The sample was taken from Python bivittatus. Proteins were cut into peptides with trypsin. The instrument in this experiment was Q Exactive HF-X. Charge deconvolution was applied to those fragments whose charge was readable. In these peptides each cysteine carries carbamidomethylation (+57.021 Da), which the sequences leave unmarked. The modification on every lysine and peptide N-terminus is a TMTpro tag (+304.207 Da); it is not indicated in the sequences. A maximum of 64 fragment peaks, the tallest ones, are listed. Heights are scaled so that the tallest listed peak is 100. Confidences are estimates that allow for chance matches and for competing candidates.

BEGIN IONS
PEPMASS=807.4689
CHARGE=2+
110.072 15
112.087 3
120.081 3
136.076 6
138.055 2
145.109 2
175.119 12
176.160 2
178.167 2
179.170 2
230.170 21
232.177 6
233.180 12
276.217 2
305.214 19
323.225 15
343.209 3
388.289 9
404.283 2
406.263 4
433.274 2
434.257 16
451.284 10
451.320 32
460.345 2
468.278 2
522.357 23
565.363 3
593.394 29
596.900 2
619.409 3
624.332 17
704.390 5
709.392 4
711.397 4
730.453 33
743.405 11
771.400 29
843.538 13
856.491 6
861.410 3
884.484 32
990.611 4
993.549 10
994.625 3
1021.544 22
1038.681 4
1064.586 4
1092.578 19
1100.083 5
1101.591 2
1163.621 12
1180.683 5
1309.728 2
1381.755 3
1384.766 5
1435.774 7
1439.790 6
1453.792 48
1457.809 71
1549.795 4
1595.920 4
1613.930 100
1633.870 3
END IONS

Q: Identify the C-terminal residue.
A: That is lysine (K).

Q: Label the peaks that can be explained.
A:
110.072,immonium H
120.081,immonium F
305.214,tag ion
406.263,a1
434.257,b1
451.320,y1
522.357,y2
593.394,y3
624.332,b2
730.453,y4
743.405,a3
771.400,b3
843.538,y5
856.491,a4
884.484,b4
990.611,y6
993.549,a5
1021.544,b5
1064.586,a6
1092.578,b6
1163.621,b7
1180.683,y7
1613.930,prec

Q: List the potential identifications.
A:
#1 EW(kyn)FLHAAK, probability 0.90

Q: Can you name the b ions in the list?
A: b1, b2, b3, b4, b5, b6 and b7.